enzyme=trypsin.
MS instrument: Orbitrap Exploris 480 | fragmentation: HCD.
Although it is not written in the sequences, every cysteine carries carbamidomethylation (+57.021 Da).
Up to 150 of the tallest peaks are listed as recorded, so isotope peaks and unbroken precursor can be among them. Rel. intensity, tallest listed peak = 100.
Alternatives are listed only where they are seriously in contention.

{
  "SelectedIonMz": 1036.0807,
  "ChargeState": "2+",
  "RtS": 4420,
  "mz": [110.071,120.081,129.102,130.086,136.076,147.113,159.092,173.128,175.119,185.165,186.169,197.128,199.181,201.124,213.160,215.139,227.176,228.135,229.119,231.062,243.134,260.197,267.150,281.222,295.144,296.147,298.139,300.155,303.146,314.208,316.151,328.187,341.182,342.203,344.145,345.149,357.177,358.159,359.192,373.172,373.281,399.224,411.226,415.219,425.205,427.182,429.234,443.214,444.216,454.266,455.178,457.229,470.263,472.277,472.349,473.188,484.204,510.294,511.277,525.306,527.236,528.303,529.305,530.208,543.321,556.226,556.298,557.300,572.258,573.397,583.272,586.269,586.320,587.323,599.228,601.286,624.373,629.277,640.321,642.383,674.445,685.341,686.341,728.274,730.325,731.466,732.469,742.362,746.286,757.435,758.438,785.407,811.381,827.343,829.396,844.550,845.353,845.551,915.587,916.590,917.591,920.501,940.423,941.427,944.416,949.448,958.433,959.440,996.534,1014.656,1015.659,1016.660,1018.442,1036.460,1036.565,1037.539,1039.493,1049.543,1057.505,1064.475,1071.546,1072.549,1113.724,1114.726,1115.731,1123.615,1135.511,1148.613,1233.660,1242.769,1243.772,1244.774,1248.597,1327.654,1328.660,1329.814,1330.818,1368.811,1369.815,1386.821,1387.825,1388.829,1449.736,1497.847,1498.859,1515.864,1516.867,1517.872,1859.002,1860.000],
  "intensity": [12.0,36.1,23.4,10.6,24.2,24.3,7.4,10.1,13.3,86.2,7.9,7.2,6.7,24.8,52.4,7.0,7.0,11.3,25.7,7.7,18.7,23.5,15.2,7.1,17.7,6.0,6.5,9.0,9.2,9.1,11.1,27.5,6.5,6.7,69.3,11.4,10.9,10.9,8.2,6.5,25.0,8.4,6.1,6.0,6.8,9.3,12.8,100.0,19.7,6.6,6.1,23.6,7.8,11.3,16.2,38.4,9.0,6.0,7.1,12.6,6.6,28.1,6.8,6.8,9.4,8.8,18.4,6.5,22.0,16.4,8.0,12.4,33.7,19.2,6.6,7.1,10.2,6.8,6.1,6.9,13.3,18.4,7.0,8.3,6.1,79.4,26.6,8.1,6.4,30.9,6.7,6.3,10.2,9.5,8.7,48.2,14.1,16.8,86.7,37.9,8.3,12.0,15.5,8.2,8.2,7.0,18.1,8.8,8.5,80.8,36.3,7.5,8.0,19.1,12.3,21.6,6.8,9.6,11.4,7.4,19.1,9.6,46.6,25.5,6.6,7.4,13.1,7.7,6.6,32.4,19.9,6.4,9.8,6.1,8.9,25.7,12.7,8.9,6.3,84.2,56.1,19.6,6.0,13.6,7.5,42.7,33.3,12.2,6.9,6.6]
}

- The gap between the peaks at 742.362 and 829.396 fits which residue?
  The gap is 87.034, which matches serine (S), residue mass 87.032.

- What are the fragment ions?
  129.102 [y1-H2O+], 130.086 [y1-NH3+], 147.113 [y1+], 173.128 [int(TV-CO)], 185.165 [a2+], 186.169 [a2+ M+1], 199.181 [int(IL-CO)], 201.124 [int(TV)], 213.160 [b2+], 215.139 [int(LE-CO)], 227.176 [int(IL)], 229.119 [int(ID)], 231.062 [int(DD)], 243.134 [int(LE)], 260.197 [y2+], 298.139 [int(SEV-H2O)], 300.155 [int(LEG)], 314.208 [int(TVI)], 316.151 [int(SEV)], 328.187 [b3+], 344.145 [int(IDD)], 345.149 [int(IDD) M+1], 358.159 [int(DLE)], 359.192 [int(GTTV)], 373.172 [int(GSEV)], 373.281 [y3+], 399.224 [int(EVVA)], 415.219 [a4+], 425.205 [b4-H2O+], 443.214 [b4+], 444.216 [b4+ M+1], 457.229 [int(IDDL)], 472.349 [y4+], 473.188 [int(DDLE)], 528.303 [a5+], 529.305 [a5+ M+1], 556.298 [b5+], 557.300 [b5+ M+1], 573.397 [y5+], 674.445 [y6+], 685.341 [b6+], 686.341 [b6+ M+1], 731.466 [y7+], 732.469 [y7+ M+1], 742.362 [b7+], 811.381 [b8-H2O+], 829.396 [b8+], 844.550 [y8+], 845.551 [y8+ M+1], 915.587 [y9+], 916.590 [y9+ M+1], 917.591 [y9+ M+2], 940.423 [b9-H2O+], 941.427 [b9-H2O+ M+1], 958.433 [b9+], 959.440 [b9+ M+1], 1014.656 [y10+], 1015.659 [y10+ M+1], 1016.660 [y10+ M+2], 1039.493 [b10-H2O+], 1057.505 [b10+], 1113.724 [y11+], 1114.726 [y11+ M+1], 1115.731 [y11+ M+2], 1242.769 [y12+], 1243.772 [y12+ M+1], 1244.774 [y12+ M+2], 1368.811 [y14-H2O+], 1369.815 [y14-H2O+ M+1], 1386.821 [y14+], 1387.825 [y14+ M+1], 1388.829 [y14+ M+2], 1497.847 [y15-H2O+], 1498.859 [y15-H2O+ M+1], 1515.864 [y15+], 1516.867 [y15+ M+1], 1517.872 [y15+ M+2], 1859.002 [y18+], 1860.000 [y18+ M+1]

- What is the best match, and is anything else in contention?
  VIDDLEGSEVVALGTTVILK
Confidence in the match: 0.99